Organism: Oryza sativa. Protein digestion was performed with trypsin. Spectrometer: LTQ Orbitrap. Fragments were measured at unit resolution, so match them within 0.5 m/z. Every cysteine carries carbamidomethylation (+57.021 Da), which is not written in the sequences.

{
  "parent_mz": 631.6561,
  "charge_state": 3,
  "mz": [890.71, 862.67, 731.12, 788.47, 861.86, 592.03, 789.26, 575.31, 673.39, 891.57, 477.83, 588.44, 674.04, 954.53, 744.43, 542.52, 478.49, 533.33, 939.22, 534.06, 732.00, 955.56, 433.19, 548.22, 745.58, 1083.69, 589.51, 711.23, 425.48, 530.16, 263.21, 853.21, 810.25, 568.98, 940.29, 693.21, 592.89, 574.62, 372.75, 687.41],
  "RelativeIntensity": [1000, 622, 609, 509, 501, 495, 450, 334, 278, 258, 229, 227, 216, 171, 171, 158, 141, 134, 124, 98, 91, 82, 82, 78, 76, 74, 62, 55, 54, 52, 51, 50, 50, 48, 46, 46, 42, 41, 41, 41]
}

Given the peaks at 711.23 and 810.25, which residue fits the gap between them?
Observed 99.02, residue mass 99.07, matched to valine (V).

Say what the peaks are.
ion	m/z
y6(2+)	372.75
b4	433.19
y8(2+)	477.83
b5-H2O	530.16
y9-H2O(2+)	533.33
y9(2+)	542.52
b5	548.22
b10(2+)	575.31
y4	588.44
y4+i	589.51
y10(2+)	592.03
y11(2+)	673.39
y5	687.41
b6-H2O	693.21
b6	711.23
y12(2+)	731.12
y6	744.43
y6+i	745.58
y13(2+)	788.47
b7	810.25
y14(2+)	861.86
y15(2+)	890.71
y8	954.53
y8+i	955.56
y9	1083.69

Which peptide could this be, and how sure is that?
LGFDDYVEPLGVYLHR
Estimated confidence: almost certain, 99%

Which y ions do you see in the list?
y4, y5, y6, y8, y9, y10, y11, y12, y13, y14 and y15.

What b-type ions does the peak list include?
b4, b5, b6, b7 and b10.